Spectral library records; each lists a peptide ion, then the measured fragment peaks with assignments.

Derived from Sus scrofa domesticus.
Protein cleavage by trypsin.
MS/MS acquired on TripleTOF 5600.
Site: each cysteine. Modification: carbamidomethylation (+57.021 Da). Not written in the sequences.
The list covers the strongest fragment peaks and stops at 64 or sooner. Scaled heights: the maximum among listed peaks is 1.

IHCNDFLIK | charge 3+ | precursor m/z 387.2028
120.081 ... 0.256 "imm. F"
129.102 ... 0.104 "y1-18"
130.086 ... 0.101 "y1-17"
147.113 ... 0.267 "y1"
166.061 ... 0.035
199.178 ... 0.056
223.155 ... 0.035 "a2"
227.176 ... 0.034 "internal LI"
233.161 ... 0.038
234.123 ... 0.067
235.111 ... 0.045
240.604 ... 0.034
242.188 ... 0.053 "y2-18"
251.150 ... 0.220 "b2"
260.197 ... 0.498 "y2"
260.679 ... 0.045 "y4^2+"
261.158 ... 0.048 "internal FL"
263.113 ... 0.062 "b4^2+"
276.126 ... 0.030
312.116 ... 0.083 "b5-17^2+"
343.857 ... 0.029
371.165 ... 0.042
373.282 ... 0.868 "y3"
375.533 ... 0.045
376.186 ... 0.046 "internal DFL"
376.647 ... 0.046
380.167 ... 0.127
380.675 ... 0.038
381.203 ... 0.081 "precursor-18^3+"
381.536 ... 0.179
390.107 ... 0.067 "internal CND"
394.161 ... 0.094 "b6^2+"
411.182 ... 0.107 "b3"
416.237 ... 0.035
416.303 ... 0.039
434.209 ... 0.068
480.199 ... 0.034
497.227 ... 0.045 "a4"
508.302 ... 0.031
510.138 ... 0.079
515.265 ... 0.073
520.351 ... 0.464 "y4"
525.225 ... 0.237 "b4"
527.167 ... 0.110 "internal HCND"
530.331 ... 0.034
611.200 ... 0.036
622.236 ... 0.038 "b5-18"
623.223 ... 0.145 "b5-17"
635.374 ... 0.086 "y5"
640.250 ... 1.000 "b5"
640.254 ... 0.228
724.287 ... 0.100
742.299 ... 0.172
742.303 ... 0.064
752.271 ... 0.034
770.292 ... 0.187 "b6-17"
787.323 ... 0.325 "b6"
837.369 ... 0.056
855.389 ... 0.128
882.392 ... 0.042 "b7-18"
883.380 ... 0.053 "b7-17"
900.396 ... 0.127 "b7"
1046.515 ... 0.031 "y8"
1159.600 ... 0.632 "precursor"
Confidence: 99%

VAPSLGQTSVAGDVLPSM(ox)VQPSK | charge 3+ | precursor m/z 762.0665
143.117 ... 0.034 "a2"
234.143 ... 0.038 "y2"
244.090 ... 0.041 "internal AGD"
263.140 ... 0.055
298.177 ... 0.041 "internal PSL"
303.210 ... 0.049
331.199 ... 0.145 "y3"
332.125 ... 0.076 "internal PSM(ox)"
350.175 ... 0.049
367.195 ... 0.035
413.229 ... 0.049 "y8-64^2+"
431.197 ... 0.075 "internal PSM(ox)V"
441.242 ... 0.045 "y4-18"
442.227 ... 0.090 "y4-17"
445.227 ... 0.205 "y8^2+"
448.213 ... 0.052
450.268 ... 0.042 "b5-18"
459.259 ... 0.037 "y4"
468.280 ... 0.057 "b5"
483.257 ... 0.073 "internal PSLGQ"
495.258 ... 0.050
501.769 ... 0.078 "y9^2+"
502.255 ... 0.038
531.250 ... 0.046
558.327 ... 0.046 "y5"
559.253 ... 0.157 "internal PSM(ox)VQ"
584.295 ... 0.053
653.354 ... 0.074 "b7"
674.312 ... 0.037
688.369 ... 0.042
705.352 ... 0.047 "y6"
749.343 ... 0.060
752.393 ... 0.075
754.409 ... 0.041 "b8"
770.412 ... 0.061
792.390 ... 0.100 "y7"
813.436 ... 0.035
816.428 ... 0.040 "y16^2+"
823.424 ... 0.057 "b9-18"
825.445 ... 0.331 "y8-64"
841.441 ... 0.134 "b9"
859.427 ... 0.040
871.440 ... 0.049 "y8-18"
889.443 ... 1.000 "y8"
922.501 ... 0.062 "b10-18"
938.532 ... 0.074 "y9-64"
940.494 ... 0.066 "b10"
984.367 ... 0.053
995.490 ... 0.049
1002.530 ... 0.162 "y9"
1011.552 ... 0.054 "b11"
1013.490 ... 0.230
1014.512 ... 0.060
1047.474 ... 0.038
1094.527 ... 0.039
1112.549 ... 0.074
1116.525 ... 0.044
1165.592 ... 0.037 "b13-18"
1183.597 ... 0.275 "b13"
1225.644 ... 0.054
1264.636 ... 0.037 "b14-18"
1273.644 ... 0.081 "y12"
1282.670 ... 0.201 "b14"
1344.678 ... 0.046 "y13"
Confidence: 99%